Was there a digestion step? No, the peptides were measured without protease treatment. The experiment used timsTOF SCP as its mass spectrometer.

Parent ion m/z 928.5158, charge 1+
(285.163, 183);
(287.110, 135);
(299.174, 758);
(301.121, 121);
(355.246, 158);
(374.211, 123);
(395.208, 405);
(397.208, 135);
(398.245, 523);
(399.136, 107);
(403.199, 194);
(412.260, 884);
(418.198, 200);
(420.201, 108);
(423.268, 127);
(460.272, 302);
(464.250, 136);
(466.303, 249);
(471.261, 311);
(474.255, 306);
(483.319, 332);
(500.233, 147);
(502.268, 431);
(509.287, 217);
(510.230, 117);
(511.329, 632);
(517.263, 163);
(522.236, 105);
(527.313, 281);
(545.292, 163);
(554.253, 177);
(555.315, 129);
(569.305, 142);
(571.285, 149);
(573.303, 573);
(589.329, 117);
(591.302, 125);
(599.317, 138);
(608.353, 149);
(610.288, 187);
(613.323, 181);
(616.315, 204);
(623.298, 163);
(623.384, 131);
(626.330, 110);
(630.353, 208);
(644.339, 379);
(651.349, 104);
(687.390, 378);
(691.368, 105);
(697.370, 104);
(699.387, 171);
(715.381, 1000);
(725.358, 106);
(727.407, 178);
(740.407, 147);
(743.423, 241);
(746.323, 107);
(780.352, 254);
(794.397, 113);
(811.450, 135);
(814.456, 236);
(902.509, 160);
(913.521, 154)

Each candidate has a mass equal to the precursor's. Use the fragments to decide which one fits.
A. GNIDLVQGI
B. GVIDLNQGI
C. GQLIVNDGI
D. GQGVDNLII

Candidate C. Matching the b and y ions to the spectrum gives 3 for A, 1 for B, 7 for C and 1 for D.

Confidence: near certain, 99%
Interpreted peaks:
* 299.17 = b3
* 412.26 = b4
* 418.20 = y4
* 511.33 = b5
* 517.26 = y5
* 608.35 = b6-NH3
* 613.32 = y6-NH3
* 630.35 = y6
* 740.41 = b7